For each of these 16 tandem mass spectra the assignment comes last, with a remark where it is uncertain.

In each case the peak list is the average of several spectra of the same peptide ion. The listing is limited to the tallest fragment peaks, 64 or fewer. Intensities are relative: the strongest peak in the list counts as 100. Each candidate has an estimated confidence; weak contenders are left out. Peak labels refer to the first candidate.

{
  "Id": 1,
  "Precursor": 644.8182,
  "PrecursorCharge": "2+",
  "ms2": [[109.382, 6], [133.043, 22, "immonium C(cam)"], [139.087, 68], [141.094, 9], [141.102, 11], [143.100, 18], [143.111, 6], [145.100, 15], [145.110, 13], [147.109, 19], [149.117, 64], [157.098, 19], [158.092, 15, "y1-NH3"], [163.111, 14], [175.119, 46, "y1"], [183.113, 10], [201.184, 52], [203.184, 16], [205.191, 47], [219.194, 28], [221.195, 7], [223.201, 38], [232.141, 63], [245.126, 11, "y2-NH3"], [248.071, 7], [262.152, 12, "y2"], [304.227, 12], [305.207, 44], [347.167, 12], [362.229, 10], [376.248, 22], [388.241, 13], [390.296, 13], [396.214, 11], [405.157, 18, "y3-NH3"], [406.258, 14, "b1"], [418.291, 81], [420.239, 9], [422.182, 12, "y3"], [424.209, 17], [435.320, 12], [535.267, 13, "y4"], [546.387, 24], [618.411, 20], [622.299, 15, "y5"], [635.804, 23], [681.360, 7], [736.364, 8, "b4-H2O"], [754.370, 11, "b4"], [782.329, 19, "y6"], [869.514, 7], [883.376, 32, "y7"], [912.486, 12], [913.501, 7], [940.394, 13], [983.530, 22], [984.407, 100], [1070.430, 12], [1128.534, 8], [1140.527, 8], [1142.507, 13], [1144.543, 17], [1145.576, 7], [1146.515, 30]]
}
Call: (itraq8)-TTC(cam)SLC(cam)SR (confident)
Formula: C43[13C]7H89N16[15N]O18S2 | Bonds covered: 7 of 7 | Residues whose order the peaks leave open: none

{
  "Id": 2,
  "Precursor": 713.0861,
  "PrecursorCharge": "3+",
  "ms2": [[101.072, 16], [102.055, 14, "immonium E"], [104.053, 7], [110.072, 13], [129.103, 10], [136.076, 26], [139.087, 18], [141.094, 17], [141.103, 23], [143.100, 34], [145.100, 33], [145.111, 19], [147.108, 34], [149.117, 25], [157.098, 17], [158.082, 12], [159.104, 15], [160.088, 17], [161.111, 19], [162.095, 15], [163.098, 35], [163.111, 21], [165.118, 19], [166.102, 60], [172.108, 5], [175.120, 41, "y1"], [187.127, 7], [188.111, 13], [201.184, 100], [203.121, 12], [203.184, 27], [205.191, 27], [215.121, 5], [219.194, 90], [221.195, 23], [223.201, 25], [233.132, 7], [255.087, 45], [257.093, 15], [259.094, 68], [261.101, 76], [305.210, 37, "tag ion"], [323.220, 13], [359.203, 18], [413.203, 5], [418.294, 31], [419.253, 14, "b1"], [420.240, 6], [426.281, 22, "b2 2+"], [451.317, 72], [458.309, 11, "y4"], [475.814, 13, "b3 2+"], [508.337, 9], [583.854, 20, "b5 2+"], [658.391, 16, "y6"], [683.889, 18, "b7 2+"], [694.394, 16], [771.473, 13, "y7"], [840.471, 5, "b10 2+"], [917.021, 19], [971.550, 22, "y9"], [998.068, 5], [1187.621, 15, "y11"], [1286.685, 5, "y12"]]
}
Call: (itraq8)-NK(itraq8)VTDAEIAEVLAR (fairly confident)
Formula: C79[13C]14H161N25[15N]2O29 | Bonds covered: 8 of 13 | Residues whose order the peaks leave open: T4-D5, A6-E7, A9-E10, V11-A13

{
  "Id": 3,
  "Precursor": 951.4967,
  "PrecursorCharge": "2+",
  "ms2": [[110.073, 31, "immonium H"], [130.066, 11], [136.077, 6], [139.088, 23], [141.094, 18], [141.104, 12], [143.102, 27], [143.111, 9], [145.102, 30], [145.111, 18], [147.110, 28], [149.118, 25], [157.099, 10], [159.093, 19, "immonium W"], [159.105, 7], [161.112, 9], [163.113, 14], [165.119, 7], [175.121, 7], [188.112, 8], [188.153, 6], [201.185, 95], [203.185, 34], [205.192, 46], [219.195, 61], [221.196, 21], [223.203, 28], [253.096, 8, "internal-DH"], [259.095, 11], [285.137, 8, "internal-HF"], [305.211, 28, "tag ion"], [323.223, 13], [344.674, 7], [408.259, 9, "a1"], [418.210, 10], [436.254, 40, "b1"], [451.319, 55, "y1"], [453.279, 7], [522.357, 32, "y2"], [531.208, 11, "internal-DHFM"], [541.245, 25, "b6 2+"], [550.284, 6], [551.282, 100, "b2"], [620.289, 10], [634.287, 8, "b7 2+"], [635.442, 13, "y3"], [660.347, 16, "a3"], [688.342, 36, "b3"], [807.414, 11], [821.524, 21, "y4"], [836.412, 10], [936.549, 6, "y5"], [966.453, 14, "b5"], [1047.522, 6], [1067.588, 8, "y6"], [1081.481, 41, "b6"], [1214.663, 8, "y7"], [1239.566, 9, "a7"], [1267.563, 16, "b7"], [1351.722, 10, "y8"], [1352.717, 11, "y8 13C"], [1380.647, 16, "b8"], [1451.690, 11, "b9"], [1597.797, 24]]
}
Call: (itraq8)-MDHFMDWLAK(itraq8) (confident)
Formula: C73[13C]14H132N20[15N]2O21S2 | Bonds covered: 9 of 9 | Residues whose order the peaks leave open: none

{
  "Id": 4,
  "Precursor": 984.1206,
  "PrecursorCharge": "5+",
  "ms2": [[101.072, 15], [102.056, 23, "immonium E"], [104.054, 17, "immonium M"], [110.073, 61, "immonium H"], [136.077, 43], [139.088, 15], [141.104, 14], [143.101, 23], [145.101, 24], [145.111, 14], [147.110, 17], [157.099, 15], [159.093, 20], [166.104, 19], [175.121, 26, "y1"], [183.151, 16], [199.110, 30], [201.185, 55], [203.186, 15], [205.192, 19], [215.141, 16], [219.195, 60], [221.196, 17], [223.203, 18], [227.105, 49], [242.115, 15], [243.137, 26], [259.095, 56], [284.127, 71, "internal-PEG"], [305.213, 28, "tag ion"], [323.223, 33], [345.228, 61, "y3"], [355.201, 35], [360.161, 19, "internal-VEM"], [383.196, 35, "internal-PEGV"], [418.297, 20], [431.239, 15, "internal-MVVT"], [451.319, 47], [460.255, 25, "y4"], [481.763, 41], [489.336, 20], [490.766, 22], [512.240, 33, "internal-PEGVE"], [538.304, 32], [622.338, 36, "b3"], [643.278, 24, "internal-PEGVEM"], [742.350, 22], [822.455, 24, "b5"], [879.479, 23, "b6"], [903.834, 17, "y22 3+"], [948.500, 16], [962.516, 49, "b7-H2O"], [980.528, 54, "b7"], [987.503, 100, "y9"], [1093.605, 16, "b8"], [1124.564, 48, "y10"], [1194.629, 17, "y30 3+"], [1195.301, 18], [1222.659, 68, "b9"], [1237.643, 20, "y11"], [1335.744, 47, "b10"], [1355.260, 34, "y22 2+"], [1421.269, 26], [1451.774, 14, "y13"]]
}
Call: (itraq8)-TTDVTGTIELPEGVEMVMPGDNIK(itraq8)MVVTLIHPIAMDDGLR (fairly confident)
Formula: C200[13C]14H359N53[15N]2O67S4 | Bonds covered: 15 of 39 | Residues whose order the peaks leave open: T1-D3, V4-T5, P11-M18, P19-V27, T28-L29, P32-D36, G38-L39

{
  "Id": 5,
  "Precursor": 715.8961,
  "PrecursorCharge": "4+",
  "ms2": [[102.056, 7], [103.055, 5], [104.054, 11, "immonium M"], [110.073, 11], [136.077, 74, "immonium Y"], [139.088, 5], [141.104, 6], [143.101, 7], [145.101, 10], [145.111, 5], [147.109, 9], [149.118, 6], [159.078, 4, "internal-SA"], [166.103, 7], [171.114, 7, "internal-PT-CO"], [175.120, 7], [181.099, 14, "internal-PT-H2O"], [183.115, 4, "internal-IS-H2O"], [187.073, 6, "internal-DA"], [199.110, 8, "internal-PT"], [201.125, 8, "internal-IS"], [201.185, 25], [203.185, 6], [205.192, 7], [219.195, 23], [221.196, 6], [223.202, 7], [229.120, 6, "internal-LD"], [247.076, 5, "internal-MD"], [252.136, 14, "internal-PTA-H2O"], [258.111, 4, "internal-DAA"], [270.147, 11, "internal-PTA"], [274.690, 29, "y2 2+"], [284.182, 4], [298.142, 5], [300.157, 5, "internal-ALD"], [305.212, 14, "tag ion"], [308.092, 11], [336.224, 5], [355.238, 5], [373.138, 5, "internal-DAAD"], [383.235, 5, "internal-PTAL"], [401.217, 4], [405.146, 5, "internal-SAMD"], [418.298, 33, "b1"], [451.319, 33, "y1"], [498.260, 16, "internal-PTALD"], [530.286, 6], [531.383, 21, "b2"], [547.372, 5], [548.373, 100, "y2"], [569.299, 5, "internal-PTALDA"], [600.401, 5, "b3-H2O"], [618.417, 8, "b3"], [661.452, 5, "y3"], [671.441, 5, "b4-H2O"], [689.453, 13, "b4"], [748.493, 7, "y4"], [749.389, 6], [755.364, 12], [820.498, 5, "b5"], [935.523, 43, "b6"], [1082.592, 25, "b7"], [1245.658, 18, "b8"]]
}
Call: (itraq8)-LISAMDFYPTALDAADISIPK(itraq8) (confident)
Formula: C117[13C]14H210N28[15N]2O38S | Bonds covered: 12 of 20 | Residues whose order the peaks leave open: P9-I17

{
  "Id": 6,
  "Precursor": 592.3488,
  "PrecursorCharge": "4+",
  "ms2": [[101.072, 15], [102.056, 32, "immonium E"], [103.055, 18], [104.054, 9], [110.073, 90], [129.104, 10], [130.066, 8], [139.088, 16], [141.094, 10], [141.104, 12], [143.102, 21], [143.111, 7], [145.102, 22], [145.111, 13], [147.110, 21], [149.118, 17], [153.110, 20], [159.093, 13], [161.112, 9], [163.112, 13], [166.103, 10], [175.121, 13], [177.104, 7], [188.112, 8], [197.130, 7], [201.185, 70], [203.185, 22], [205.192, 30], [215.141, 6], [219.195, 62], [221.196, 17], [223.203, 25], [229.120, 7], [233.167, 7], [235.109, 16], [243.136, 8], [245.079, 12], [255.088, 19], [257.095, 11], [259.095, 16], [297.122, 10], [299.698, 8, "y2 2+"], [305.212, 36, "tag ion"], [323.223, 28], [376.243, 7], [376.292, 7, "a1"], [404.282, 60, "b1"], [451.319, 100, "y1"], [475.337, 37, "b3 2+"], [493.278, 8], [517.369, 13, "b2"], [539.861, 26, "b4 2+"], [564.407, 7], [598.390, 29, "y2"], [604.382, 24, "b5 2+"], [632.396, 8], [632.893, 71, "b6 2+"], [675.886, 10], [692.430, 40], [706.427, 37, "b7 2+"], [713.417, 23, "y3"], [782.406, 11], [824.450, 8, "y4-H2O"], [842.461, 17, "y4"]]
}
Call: (itraq8)-VLK(itraq8)EEGFIEDFK(itraq8) (confident)
Formula: C89[13C]21H176N23[15N]3O30 | Bonds covered: 11 of 11 | Residues whose order the peaks leave open: none

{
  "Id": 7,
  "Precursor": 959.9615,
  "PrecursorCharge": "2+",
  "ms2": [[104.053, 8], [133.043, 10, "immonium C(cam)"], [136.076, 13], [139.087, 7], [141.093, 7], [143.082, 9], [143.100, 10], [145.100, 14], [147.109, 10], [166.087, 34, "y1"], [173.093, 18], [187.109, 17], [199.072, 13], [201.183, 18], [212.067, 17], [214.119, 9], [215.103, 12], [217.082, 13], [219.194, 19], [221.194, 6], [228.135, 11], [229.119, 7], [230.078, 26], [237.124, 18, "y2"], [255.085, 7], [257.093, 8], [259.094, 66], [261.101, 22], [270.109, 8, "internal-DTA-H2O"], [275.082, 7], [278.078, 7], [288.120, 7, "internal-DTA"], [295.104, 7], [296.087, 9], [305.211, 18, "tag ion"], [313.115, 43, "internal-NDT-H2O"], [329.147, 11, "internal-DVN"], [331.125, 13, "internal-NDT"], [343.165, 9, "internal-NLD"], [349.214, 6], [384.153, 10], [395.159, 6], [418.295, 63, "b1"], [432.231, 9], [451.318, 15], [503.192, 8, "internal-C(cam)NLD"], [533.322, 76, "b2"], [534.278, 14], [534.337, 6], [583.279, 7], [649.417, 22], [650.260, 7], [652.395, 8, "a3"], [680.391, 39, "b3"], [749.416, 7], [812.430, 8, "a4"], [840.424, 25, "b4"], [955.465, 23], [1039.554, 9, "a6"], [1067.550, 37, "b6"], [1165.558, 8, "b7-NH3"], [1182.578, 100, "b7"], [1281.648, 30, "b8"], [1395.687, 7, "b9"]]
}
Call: (itraq8)-LDFC(cam)NLDVNDTAAF (confident)
Formula: C77[13C]7H127N20[15N]O28S | Bonds covered: 10 of 13 | Residues whose order the peaks leave open: N5-L6, D10-A12

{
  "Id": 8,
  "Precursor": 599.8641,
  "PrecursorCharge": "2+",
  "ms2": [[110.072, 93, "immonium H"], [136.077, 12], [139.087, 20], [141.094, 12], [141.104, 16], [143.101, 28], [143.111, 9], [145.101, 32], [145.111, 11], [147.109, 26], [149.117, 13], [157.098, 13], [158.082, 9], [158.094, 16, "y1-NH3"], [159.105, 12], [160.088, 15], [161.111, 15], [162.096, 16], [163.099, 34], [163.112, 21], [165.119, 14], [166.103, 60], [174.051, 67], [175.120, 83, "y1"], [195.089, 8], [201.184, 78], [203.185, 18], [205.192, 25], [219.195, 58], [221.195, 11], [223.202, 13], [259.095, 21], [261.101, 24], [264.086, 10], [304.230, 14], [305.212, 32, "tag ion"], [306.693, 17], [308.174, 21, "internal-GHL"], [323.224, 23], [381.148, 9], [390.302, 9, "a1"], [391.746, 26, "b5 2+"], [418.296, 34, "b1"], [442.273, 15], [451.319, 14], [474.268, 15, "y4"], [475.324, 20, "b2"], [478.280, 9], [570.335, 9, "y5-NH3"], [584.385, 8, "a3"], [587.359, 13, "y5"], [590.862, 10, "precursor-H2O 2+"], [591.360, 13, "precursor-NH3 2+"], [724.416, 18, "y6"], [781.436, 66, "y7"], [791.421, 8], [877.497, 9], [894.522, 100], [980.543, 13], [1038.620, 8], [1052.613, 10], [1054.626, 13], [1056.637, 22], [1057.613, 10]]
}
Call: (itraq8)-LGHLGLER (confident)
Formula: C46[13C]7H91N16[15N]O14 | Bonds covered: 6 of 7 | Residues whose order the peaks leave open: L6-E7

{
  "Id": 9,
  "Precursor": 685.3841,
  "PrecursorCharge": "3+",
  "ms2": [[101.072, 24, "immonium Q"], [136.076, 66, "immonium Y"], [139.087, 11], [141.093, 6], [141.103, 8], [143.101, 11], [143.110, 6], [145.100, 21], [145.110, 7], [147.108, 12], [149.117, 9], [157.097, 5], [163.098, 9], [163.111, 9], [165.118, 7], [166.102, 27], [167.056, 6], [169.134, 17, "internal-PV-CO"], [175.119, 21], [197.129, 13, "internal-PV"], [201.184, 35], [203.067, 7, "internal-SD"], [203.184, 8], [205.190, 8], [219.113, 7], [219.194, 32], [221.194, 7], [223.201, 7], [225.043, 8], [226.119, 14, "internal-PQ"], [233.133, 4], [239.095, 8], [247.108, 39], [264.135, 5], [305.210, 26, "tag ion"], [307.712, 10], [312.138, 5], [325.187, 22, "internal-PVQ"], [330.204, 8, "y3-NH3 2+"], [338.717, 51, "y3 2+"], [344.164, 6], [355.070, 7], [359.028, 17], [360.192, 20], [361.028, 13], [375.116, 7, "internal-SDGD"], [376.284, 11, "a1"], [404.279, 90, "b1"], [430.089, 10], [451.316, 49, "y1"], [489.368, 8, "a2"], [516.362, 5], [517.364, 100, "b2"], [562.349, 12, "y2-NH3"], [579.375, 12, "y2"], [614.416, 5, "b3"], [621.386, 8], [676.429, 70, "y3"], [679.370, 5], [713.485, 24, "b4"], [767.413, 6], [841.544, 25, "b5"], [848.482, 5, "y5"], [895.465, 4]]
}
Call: (itraq8)-VLPVQYSDGDPQK(itraq8) (confident)
Formula: C78[13C]14H148N22[15N]2O28 | Bonds covered: 9 of 12 | Residues whose order the peaks leave open: Y6-D8, G9-D10

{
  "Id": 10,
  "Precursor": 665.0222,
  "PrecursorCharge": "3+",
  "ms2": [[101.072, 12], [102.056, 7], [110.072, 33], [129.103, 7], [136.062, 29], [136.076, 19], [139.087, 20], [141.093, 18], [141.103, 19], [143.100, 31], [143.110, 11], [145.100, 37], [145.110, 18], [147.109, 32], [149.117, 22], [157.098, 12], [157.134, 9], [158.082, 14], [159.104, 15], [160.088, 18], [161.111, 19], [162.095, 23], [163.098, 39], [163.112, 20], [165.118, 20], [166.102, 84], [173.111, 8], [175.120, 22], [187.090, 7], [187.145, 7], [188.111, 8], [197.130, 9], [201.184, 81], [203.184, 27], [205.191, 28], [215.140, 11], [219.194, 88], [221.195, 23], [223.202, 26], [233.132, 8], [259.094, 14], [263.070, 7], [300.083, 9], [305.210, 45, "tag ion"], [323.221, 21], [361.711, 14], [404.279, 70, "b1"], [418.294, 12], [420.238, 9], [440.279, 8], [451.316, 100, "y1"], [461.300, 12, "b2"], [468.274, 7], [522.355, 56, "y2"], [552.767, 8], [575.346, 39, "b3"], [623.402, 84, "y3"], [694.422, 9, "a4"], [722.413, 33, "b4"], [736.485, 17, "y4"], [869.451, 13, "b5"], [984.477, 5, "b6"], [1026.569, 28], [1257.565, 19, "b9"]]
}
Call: (itraq8)-VGNFM(ox)DDSAITAK(itraq8) (confident)
Formula: C72[13C]14H141N21[15N]2O28S | Bonds covered: 10 of 12 | Residues whose order the peaks leave open: D7-A9

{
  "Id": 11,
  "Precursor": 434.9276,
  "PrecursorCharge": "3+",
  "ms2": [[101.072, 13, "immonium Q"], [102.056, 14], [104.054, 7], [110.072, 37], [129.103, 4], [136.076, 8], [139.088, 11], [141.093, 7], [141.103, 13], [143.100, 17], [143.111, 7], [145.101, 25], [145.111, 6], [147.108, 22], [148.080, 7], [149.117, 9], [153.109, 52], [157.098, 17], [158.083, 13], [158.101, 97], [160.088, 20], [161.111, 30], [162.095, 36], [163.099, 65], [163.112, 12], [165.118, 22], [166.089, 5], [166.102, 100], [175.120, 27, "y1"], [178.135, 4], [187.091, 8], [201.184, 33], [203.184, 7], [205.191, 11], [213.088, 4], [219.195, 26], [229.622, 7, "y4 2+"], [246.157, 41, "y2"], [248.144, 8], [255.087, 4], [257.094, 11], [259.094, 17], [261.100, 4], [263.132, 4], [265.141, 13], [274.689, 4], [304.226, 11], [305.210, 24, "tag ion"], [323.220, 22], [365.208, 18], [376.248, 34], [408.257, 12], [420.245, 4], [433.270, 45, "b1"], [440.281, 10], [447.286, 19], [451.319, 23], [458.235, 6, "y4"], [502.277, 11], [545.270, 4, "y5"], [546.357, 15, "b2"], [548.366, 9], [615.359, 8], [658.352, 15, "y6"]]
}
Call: (itraq8)-QLVLSPDAR (fairly confident)
Formula: C50[13C]7H99N16[15N]O17 | Bonds covered: 7 of 8 | Residues whose order the peaks leave open: P6-D7

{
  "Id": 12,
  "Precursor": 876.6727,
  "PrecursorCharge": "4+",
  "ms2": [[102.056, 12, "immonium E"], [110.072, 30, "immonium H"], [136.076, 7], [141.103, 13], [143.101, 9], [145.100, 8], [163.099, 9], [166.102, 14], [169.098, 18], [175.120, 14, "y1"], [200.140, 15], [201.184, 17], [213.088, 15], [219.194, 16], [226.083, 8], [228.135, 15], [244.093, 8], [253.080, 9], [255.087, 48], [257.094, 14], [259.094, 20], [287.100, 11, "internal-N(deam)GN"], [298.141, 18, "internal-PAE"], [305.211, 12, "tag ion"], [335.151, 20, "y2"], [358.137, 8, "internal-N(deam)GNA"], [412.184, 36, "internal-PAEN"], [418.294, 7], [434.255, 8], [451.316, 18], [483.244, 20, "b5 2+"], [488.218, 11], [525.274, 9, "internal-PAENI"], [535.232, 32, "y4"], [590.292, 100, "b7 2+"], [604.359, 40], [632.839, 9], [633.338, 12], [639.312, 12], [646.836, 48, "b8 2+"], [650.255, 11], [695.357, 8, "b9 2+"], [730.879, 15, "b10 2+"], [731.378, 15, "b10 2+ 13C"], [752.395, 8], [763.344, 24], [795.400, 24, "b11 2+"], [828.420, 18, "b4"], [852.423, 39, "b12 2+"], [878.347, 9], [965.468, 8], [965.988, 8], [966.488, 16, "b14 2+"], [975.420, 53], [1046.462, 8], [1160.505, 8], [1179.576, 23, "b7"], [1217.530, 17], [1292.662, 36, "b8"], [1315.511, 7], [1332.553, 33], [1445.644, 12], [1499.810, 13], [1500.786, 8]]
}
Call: (itraq8)-NFFDHVDIPAENIN(deam)LLN(deam)GNAPDIEAEC(cam)R (tentative); or (itraq8)-NFFDHVDIPAENINLLN(deam)GN(deam)APDIEAEC(cam)R (doubtful); or (itraq8)-NFFDHVDIPAENIN(deam)LLNGN(deam)APDIEAEC(cam)R (doubtful)
These differ only in where the modification sits.

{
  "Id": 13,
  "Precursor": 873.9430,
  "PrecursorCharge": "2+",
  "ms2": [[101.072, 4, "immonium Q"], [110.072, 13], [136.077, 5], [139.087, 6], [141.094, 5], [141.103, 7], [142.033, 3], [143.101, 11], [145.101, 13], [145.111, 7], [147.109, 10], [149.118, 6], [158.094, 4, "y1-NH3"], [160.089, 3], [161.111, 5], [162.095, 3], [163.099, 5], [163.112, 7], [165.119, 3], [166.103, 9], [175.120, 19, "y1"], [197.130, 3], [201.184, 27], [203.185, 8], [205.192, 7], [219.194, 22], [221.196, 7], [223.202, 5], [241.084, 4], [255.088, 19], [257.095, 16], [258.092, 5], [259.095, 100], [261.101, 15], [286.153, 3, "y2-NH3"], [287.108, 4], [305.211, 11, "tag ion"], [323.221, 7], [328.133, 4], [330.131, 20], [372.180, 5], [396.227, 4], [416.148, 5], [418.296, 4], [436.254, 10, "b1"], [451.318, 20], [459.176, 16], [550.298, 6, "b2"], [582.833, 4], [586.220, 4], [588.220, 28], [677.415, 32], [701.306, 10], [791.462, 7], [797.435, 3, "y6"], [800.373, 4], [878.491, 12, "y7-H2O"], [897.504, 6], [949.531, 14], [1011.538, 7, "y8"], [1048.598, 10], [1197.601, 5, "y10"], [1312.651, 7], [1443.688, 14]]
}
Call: (itraq8)-MNADDVVFTFQR (fairly confident)
Formula: C70[13C]7H119N20[15N]O23S | Bonds covered: 5 of 11 | Residues whose order the peaks leave open: A3-D4, D5-V6, V7-Q11

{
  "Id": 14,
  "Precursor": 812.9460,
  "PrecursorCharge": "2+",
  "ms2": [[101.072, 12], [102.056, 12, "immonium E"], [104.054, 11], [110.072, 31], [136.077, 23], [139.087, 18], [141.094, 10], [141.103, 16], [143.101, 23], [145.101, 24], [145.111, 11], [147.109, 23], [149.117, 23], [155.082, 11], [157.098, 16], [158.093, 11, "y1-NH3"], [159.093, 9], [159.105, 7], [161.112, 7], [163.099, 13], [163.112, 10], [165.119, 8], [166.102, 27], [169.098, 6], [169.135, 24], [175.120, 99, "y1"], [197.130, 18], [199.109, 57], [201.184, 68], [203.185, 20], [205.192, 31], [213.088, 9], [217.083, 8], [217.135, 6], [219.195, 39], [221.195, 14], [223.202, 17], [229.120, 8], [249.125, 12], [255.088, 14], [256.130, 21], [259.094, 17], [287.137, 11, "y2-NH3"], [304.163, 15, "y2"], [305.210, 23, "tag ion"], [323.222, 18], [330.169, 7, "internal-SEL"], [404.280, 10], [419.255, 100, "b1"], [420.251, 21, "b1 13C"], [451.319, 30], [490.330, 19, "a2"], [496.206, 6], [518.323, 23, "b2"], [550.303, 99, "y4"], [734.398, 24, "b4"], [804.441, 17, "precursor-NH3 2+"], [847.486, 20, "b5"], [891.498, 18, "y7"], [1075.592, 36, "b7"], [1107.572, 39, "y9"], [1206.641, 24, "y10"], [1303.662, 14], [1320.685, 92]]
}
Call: (itraq8)-NVSELLDVFER (confident)
Formula: C65[13C]7H117N18[15N]O23 | Bonds covered: 7 of 10 | Residues whose order the peaks leave open: S3-E4, L6-D7, V8-F9

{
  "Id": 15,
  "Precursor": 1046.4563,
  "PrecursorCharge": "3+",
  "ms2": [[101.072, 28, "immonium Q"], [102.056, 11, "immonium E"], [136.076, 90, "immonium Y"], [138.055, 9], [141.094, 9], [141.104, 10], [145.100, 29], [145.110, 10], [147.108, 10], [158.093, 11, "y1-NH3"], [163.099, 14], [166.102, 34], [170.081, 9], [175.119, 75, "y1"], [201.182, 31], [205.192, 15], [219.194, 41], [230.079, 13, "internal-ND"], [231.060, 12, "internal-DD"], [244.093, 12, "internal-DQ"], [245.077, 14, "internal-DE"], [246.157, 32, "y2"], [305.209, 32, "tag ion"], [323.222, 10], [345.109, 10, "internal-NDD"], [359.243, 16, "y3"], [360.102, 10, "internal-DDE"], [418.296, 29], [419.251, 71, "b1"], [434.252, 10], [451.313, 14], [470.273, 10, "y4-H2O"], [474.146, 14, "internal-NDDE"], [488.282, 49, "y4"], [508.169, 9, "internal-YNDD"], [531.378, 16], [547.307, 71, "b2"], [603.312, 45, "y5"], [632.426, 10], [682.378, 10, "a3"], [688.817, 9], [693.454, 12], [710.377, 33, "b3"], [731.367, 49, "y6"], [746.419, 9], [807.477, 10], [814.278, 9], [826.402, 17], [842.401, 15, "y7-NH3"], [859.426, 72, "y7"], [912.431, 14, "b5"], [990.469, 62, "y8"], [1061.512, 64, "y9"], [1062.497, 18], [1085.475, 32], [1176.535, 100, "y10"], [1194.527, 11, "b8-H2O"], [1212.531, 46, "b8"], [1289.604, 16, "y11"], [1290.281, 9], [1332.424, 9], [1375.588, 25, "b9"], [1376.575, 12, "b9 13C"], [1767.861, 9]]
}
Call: (itraq8)-NQYDSGDQYNDDEIDAMQQDELAR (confident)
Formula: C121[13C]7H193N36[15N]O53S | Bonds covered: 17 of 23 | Residues whose order the peaks leave open: D4-S5, G6-Q8, N10-E13

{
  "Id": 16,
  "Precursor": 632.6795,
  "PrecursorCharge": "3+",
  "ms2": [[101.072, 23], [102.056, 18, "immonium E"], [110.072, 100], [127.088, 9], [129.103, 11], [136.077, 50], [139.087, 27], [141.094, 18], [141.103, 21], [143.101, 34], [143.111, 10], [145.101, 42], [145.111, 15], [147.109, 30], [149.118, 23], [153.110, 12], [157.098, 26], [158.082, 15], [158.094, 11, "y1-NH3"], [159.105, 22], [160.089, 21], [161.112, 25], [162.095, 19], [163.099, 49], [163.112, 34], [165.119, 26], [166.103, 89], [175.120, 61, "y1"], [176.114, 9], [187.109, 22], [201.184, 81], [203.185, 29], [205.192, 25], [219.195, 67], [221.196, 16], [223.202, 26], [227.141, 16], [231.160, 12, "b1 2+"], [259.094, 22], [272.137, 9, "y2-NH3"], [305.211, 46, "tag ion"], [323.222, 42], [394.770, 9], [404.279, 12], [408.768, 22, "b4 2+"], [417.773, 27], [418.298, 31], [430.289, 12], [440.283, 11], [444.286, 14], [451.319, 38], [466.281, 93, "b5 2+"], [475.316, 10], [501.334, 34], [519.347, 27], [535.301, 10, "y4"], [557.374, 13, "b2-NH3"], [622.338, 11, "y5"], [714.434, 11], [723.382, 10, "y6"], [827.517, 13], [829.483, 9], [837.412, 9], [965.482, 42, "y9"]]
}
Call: (itraq8)-RLLEN(deam)GANTSFVNR (confident)
Formula: C74[13C]7H134N25[15N]O26 | Bonds covered: 7 of 13 | Residues whose order the peaks leave open: L2-E4, G6-N8, F11-N13

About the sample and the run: The specimen is from Escherichia coli. Fragmentation mode: HCD.